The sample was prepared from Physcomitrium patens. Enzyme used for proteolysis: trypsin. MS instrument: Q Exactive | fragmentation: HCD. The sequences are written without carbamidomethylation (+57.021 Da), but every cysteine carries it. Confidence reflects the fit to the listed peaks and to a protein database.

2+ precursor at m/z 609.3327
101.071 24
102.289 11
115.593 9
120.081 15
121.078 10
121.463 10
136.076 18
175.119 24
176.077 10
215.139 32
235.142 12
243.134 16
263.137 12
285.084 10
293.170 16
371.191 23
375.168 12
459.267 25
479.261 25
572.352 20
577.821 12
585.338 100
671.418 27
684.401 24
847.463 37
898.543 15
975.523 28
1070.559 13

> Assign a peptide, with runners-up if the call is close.
LEQYVPALER
Assignment confidence: 0.99
Other contenders: none close

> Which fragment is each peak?
175.119	y(1)
585.338	y(5)
293.170	y(5) 2+
684.401	y(6)
847.463	y(7)
975.523	y(8)
243.134	b(2)
371.191	b(3)
479.261	y(8)-H2O 2+
215.139	a(2)
235.142	YV-CO internal
263.137	YV internal
101.071	Imm-Q
136.076	Imm-Y
Likely co-fragmented peptide: M(+15.99)GDGGIVIGNLR, charge 2, m/z 609.32; its peaks: y(4) 459.267, y(5) 572.352, y(6) 671.418, y(9) 898.543